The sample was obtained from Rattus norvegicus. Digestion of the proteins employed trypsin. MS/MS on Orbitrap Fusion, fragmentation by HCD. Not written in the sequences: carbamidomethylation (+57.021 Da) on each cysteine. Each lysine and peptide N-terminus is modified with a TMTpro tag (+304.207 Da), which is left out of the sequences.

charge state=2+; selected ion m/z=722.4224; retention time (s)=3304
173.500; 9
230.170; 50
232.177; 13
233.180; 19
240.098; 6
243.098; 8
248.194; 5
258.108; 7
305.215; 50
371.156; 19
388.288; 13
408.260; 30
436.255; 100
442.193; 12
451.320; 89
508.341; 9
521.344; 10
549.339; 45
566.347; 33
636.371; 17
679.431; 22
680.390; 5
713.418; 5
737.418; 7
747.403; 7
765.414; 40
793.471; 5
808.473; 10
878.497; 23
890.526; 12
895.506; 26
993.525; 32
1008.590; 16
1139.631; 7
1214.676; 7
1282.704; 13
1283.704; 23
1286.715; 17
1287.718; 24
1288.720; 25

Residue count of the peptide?
7 residues.

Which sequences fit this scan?
MISEIDK
Confidence in the match: secure

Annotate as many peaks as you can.
451.320 [y1+], 566.347 [y2+], 679.431 [y3+], 808.473 [y4+], 895.506 [y5+], 1008.590 [y6+], 436.255 [b1+], 549.339 [b2+], 636.371 [b3+], 765.414 [b4+], 878.497 [b5+], 993.525 [b6+], 747.403 [b4-H2O+], 408.260 [a1+], 521.344 [a2+], 737.418 [a4+], 713.418 [parent-H2O++], 305.215 [tag ion]

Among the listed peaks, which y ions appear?
y1, y2, y3, y4, y5 and y6.

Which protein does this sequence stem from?
Centrin 2 (Cetn2, G3V9W0), residues 235 to 241 (other genes whose proteins hold it: 1).

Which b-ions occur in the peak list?
b1, b2, b3, b4, b5 and b6.